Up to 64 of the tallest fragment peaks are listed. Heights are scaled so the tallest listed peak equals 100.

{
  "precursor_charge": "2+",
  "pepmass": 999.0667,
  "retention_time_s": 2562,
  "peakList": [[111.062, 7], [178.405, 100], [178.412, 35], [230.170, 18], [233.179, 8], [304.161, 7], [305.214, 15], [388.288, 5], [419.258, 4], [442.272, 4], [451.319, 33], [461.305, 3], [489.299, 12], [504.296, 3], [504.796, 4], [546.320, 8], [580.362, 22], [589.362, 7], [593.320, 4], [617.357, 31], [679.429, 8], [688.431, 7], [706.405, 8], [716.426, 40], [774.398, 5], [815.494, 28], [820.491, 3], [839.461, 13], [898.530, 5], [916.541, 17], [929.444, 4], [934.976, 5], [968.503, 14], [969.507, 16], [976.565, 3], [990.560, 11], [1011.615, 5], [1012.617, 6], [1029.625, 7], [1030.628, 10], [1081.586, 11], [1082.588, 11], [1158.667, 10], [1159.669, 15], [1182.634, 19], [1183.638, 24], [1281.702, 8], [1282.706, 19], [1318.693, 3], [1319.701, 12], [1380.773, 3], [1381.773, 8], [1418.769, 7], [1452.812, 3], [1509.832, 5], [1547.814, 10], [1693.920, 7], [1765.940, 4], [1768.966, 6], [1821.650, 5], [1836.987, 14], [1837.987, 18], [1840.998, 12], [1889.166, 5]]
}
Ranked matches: {"(tmtpro)-PSGAVVTLEC(cam)VEK(tmtpro)": "90%"}
Modified residues: a TMTpro tag on the N-terminus, carbamidomethylation on C10 and a TMTpro tag on K13
Mass error: +1.4 ppm
Bonds covered: 11 of 12
Fragment assignments:
m/z 451.319: y1
m/z 580.362: y2
m/z 679.429: y3
m/z 839.461: y4
m/z 968.503: y5
m/z 1081.586: y6
m/z 1182.634: y7
m/z 1281.702: y8
m/z 1380.773: y9
m/z 489.299: b2
m/z 546.320: b3
m/z 617.357: b4
m/z 716.426: b5
m/z 815.494: b6
m/z 916.541: b7
m/z 1029.625: b8
m/z 1158.667: b9
m/z 1318.693: b10
m/z 898.530: b7-18
m/z 1011.615: b8-18
m/z 461.305: a2
m/z 589.362: a4
m/z 688.431: a5
m/z 305.214: intact tag
m/z 969.507: y5 M+1
m/z 1012.617: b8-18 M+1
m/z 1082.588: y6 M+1
m/z 1183.638: y7 M+1

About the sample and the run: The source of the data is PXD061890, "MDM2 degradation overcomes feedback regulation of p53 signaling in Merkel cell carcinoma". The sample was sourced from Homo sapiens. Protein cleavage by trypsin. Instrument and fragmentation method: Orbitrap Fusion Lumos, HCD.